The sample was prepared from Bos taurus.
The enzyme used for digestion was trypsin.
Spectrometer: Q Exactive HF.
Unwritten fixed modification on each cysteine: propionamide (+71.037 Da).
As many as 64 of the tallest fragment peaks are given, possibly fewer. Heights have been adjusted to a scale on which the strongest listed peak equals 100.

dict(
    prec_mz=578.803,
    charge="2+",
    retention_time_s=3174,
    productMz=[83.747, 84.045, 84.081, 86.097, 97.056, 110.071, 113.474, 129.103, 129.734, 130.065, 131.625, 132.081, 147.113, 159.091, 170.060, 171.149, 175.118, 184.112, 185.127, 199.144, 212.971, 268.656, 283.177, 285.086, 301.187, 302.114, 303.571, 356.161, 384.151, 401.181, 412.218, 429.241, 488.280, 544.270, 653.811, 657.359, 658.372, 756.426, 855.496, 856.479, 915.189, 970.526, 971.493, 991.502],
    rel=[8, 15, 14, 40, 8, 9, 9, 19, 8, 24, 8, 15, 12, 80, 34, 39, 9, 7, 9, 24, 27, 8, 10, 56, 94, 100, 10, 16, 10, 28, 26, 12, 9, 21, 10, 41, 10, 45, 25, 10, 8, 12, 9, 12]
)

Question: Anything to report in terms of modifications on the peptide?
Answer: No modification to report.

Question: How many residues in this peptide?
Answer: 10 amino acid residues.

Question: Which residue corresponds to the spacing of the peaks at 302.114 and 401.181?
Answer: The spacing comes out at 99.067. That corresponds to valine (V), residue mass 99.068.

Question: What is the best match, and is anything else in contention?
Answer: WDVVLDQPGK
Estimated probability: 0.99

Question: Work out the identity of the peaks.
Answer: 147.113 (y1), 301.187 (y3), 429.241 (y4), 544.270 (y5), 657.359 (y6), 756.426 (y7), 855.496 (y8), 970.526 (y9), 302.114 (b2), 401.181 (b3), 129.103 (y1-H2O), 283.177 (y3-H2O), 412.218 (y4-NH3), 171.149 (int. VV-CO), 199.144 (int. VV), 84.045 (Q-NH3 immonium), 84.081 (K-NH3 immonium), 86.097 (L/I immonium), 159.091 (W immonium)